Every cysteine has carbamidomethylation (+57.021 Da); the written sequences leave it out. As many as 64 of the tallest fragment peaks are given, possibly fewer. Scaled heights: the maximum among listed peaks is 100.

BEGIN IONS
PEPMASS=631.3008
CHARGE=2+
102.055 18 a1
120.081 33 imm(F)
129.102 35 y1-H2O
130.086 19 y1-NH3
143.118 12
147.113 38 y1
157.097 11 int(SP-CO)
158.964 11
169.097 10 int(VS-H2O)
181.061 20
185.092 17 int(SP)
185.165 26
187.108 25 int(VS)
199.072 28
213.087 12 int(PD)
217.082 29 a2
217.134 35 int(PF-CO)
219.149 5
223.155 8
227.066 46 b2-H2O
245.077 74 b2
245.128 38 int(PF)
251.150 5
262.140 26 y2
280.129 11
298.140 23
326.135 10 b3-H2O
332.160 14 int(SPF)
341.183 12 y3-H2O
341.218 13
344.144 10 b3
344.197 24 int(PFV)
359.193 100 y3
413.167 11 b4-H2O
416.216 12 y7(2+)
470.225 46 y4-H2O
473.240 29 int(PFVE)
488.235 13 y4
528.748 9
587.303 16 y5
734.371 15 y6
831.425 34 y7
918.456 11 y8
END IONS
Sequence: EDVSPFVEPDK 0.99
Modified residues: none | Theoretical neutral mass: 1260.5874 Da | Precursor error: -0.3 ppm | Explained intensity: 83% | Backbone bonds with an ion: 9 of 10 | Precursor neutral mass: 1260.587 Da | Cleavage: one end was not made by the enzyme | Order taken from the database: E1-D2

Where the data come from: Organism(s): Rattus norvegicus. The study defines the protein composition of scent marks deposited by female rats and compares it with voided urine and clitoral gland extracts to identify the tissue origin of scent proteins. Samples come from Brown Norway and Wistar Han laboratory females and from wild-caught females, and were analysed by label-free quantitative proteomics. The sample: method: nanoLC-MS/MS, data-dependent acquisition, label-free. Peptides were produced with trypsin as the protease.